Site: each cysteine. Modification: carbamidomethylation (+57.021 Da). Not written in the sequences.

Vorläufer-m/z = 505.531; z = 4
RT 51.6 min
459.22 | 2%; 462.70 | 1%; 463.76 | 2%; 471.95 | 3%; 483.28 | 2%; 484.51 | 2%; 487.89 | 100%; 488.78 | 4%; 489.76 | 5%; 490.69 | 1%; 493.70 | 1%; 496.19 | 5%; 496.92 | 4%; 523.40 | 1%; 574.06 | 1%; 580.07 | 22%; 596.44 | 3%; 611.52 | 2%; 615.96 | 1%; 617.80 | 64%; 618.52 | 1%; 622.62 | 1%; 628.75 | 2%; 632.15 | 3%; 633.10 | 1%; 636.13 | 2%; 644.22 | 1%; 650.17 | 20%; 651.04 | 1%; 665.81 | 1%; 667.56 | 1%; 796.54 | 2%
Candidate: no reliable match

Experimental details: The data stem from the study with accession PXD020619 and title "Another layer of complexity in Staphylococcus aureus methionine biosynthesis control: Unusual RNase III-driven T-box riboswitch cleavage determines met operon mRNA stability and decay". Sample from Staphylococcus aureus subsp. aureus str. Newman. Digestion of the proteins employed trypsin. The data were collected using CID fragmentation. Fragment tolerance: 0.5 m/z.